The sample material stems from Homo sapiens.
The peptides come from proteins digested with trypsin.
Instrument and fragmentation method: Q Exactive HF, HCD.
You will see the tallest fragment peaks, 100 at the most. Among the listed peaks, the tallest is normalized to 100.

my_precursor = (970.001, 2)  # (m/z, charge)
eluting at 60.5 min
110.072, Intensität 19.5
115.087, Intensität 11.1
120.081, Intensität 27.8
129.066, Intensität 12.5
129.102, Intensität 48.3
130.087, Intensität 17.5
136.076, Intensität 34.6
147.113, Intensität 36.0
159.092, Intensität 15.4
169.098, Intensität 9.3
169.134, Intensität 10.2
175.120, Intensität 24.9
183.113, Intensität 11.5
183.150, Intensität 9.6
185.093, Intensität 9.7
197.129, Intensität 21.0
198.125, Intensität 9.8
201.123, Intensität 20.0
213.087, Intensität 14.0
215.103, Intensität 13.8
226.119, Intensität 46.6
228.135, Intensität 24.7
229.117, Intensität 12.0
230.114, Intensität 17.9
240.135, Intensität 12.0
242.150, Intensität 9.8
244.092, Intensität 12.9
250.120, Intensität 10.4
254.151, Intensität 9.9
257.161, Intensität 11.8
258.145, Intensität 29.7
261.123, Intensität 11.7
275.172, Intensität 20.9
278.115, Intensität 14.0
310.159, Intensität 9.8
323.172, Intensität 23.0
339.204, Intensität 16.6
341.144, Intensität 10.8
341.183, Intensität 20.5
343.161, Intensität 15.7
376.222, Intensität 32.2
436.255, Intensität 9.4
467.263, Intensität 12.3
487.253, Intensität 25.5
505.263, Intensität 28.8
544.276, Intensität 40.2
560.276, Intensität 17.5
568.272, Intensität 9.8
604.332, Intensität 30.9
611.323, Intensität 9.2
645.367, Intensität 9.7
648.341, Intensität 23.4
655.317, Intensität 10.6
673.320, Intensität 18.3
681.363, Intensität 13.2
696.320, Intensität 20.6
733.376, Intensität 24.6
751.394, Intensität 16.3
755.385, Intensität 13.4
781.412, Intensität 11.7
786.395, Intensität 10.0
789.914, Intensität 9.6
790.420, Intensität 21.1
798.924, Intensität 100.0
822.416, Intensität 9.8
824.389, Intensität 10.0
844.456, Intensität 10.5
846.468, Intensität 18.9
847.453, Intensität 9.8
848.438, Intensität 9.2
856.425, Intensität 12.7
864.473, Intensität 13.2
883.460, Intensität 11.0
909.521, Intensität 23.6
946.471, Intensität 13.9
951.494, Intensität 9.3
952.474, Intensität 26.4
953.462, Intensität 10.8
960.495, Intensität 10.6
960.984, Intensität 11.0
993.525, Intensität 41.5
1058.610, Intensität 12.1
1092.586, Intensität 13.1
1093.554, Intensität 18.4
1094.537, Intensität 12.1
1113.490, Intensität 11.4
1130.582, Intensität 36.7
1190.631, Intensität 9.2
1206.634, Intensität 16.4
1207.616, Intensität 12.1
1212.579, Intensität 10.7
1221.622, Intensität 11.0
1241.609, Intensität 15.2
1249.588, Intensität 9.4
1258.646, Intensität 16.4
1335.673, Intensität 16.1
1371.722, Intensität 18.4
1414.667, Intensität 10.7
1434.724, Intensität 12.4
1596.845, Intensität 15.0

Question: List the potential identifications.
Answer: GAVDPQLQHFIEVETQK (very high)

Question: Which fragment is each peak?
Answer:
* 110.072 = imm. H
* 120.081 = imm. F
* 129.066 = b2
* 129.102 = y1-H2O
* 130.087 = y1-NH3
* 147.113 = y1
* 185.093 = internal DP-CO
* 198.125 = internal PQ-CO
* 201.123 = internal EV-CO
* 213.087 = internal DP
* 215.103 = internal VD
* 226.119 = internal PQ
* 228.135 = b3
* 229.117 = internal EV
* 230.114 = internal TQ
* 242.150 = internal QL
* 257.161 = y2-H2O
* 258.145 = y2-NH3
* 275.172 = y2
* 339.204 = internal PQL
* 341.144 = internal DPQ
* 343.161 = b4
* 376.222 = y3
* 467.263 = internal PQLQ
* 487.253 = y4-H2O
* 505.263 = y4
* 568.272 = b6
* 604.332 = y5
* 681.363 = b7
* 733.376 = y6
* 751.394 = internal PQLQHF
* 789.914 = y13-H2O^2+
* 790.420 = y13-NH3^2+
* 798.924 = y13^2+
* 846.468 = y7
* 856.425 = y14^2+
* 946.471 = b9
* 960.984 = p-H2O^2+
* 993.525 = y8
* 1093.554 = b10
* 1130.582 = y9
* 1206.634 = b11
* 1241.609 = y10-NH3
* 1258.646 = y10
* 1335.673 = b12
* 1371.722 = y11
* 1434.724 = b13
* 1596.845 = y13

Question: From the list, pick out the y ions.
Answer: y1, y2, y3, y4, y5, y6, y7, y8, y9, y10, y11, y13 and y14.

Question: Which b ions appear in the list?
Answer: b2, b3, b4, b6, b7, b9, b10, b11, b12 and b13.

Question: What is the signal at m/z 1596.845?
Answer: The ion observed at m/z 1596.845 is y13. It represents the last 13 residues (PQLQHFIEVETQK), charge 1+.

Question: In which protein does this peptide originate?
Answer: Mitochondrial import inner membrane translocase subunit Tim8 A (TIMM8A, O60220), residues 13 to 29.